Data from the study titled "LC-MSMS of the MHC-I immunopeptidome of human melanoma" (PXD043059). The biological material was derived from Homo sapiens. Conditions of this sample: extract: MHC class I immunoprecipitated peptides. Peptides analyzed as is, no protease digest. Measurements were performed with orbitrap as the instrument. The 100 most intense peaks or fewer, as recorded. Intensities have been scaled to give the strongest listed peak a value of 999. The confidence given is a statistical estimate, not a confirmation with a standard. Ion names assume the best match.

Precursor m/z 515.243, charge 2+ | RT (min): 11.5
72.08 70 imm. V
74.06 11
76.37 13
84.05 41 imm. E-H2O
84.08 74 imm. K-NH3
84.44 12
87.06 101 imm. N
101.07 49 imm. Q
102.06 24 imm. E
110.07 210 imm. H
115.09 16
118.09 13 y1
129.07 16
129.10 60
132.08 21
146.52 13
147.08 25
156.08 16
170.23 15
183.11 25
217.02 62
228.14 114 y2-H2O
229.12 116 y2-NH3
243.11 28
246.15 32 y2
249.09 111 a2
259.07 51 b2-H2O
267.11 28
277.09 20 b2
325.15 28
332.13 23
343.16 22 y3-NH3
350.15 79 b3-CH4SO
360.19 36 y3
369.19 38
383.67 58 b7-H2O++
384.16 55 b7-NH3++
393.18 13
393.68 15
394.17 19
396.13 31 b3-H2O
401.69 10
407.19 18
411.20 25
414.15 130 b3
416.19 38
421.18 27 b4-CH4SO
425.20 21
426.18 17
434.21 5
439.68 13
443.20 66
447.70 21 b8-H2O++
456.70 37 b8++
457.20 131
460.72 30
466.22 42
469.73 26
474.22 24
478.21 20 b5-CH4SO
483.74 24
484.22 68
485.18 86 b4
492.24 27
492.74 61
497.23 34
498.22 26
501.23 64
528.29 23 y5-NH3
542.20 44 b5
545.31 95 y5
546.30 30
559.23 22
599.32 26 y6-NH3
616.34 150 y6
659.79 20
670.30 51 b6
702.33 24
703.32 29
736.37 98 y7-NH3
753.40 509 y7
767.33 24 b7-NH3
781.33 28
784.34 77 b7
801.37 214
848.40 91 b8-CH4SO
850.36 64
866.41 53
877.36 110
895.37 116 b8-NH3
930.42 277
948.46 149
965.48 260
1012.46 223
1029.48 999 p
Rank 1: M(+15.99)EHAGKNQV
Match confidence: high
Monoisotopic mass: 1028.4709 Da
Backbone bonds with an ion: 7 of 8
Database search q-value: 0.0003
Organism: Homo sapiens
Order taken from the database: M1-E2